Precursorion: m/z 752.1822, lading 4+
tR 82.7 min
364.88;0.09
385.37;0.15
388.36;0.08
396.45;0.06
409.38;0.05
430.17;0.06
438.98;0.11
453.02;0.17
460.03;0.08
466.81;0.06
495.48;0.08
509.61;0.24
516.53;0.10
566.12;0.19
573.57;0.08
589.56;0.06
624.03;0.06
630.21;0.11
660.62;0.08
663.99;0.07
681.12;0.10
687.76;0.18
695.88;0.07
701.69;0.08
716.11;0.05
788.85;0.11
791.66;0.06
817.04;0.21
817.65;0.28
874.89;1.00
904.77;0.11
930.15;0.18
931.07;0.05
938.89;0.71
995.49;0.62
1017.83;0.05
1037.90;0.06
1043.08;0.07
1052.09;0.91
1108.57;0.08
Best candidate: AGVK(+304.21)MILIQDGSQNTNVDK(+304.21)PLR 99%
Modifications: a TMTpro tag on K4 and a TMTpro tag on K19 | Precursor mass error: +0.3 ppm | Explained intensity: 72% | Cleavages seen: 15 of 21 | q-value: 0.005 | From protein: Far upstream element-binding protein 2 (KHSRP, Q92945) | Measured neutral mass: 3004.700 Da
Interpreted peaks:
  385.37 y3
  817.65 y4
  409.38 y4++
  516.53 y6++
  573.57 y7++
  624.03 y8++
  681.12 y9++
  788.85 y11++
  817.04 y12++
  938.89 y14++
  995.49 y15++
  663.99 y15+++
  701.69 y16+++
  1108.57 y17++
  660.62 b4
  791.66 b5
  396.45 b5++
  904.77 b6
  453.02 b6++
  1017.83 b7
  509.61 b7++
  566.12 b8++
  630.21 b9++
  687.76 b10++
  716.11 b11++
  1037.90 b17++
  874.89 y13++ or b19+++

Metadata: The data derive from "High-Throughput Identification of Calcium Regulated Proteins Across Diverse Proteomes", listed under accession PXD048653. Source species: Homo sapiens. The digest was prepared with trypsin. Fragment spectra were generated by CID and measured on Orbitrap Eclipse. Low-resolution MS/MS; allow 0.5 m/z on fragment masses.